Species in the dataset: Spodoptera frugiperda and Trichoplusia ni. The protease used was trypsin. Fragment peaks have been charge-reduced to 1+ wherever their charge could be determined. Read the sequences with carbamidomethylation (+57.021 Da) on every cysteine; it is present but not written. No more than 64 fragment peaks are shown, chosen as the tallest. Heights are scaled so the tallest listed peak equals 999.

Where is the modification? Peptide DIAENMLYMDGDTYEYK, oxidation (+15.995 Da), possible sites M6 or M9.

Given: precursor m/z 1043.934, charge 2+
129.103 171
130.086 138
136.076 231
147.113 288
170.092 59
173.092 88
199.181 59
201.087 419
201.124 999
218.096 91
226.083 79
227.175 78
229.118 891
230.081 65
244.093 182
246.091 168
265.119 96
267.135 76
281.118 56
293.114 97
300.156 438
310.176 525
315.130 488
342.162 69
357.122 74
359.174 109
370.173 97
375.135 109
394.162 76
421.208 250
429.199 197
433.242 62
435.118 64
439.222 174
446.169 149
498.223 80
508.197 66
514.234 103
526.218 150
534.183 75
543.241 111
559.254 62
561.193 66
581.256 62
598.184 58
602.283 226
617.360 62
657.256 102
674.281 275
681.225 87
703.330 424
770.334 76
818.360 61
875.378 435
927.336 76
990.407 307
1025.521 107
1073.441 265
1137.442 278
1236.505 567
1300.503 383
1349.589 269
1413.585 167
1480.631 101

The modified residue is M9: DIAENMLYM[Oxidation]DGDTYEYK. Ion evidence (b6 at 674.281, y9 at 1137.442 and y10 at 1300.503) fits M9, not M6.

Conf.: 0.99
Assignments: 147.113: y1 | 310.176: y2 | 439.222: y3 | 602.283: y4 | 703.330: y5 | 818.360: y6 | 875.378: y7 | 990.407: y8 | 1137.442: y9 | 1300.503: y10 | 1413.585: y11 | 229.118: b2 | 300.156: b3 | 429.199: b4 | 543.241: b5 | 674.281: b6 | 129.103: y1-H2O | 130.086: y1-NH3 | 421.208: y3-H2O | 1073.441: y9-CH4SO | 1236.505: y10-CH4SO | 1349.589: y11-CH4SO | 1480.631: y12-CH4SO | 526.218: b5-NH3 | 657.256: b6-NH3 | 770.334: b7-NH3 | 201.124: a2 | 173.092: internal-AE-CO | 201.087: internal-AE | 218.096: internal-NM-CO | 226.083: internal-EN-H2O | 244.093: internal-EN | 246.091: internal-NM | 265.119: internal-TY | 293.114: internal-YE | 315.130: internal-AEN | 357.122: internal-ENM-H2O | 359.174: internal-NML | 375.135: internal-ENM | 394.162: internal-TYE | 435.118: internal-M[Oxidation]DGD | 446.169: internal-AENM | 136.076: Y immonium